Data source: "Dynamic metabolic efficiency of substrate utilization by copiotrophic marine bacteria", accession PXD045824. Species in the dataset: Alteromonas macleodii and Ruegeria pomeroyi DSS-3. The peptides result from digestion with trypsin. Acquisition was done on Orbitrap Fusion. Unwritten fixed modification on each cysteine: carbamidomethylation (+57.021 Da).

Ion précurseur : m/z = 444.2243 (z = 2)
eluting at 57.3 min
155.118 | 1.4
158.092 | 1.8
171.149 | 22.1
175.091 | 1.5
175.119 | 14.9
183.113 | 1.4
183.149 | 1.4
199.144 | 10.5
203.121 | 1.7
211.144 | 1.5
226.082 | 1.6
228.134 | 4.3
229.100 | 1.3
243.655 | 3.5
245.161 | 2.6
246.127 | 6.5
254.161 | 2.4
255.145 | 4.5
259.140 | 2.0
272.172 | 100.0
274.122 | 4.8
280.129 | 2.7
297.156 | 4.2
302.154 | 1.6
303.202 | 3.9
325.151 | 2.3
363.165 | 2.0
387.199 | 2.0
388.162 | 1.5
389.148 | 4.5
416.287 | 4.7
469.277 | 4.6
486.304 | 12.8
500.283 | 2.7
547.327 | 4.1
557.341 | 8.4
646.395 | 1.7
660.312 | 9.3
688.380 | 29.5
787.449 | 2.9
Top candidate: GGLCIDPR
Certainty: confident
Elemental formula: C36H62N12O12S
Monoisotopic mass: 886.4331 Da
Precursor mass error: +1.1 ppm
Backbone bonds with an ion: 5 of 7
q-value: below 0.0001
Interpreted peaks: 158.092 y(1)-NH3, 175.119 y(1), 228.134 b(3), 246.127 internal LC-CO, 254.161 y(2)-H2O, 255.145 y(2)-NH3, 272.172 y(2), 274.122 internal LC, 387.199 y(3), 388.162 b(4), 389.148 internal CID, 500.283 y(4), 660.312 y(5)
Apparently also in the isolation window: VVMAPLTR [z=2] - 199.144 b(2), 486.304 y(4), 557.341 y(5), 688.380 y(6), 787.449 y(7)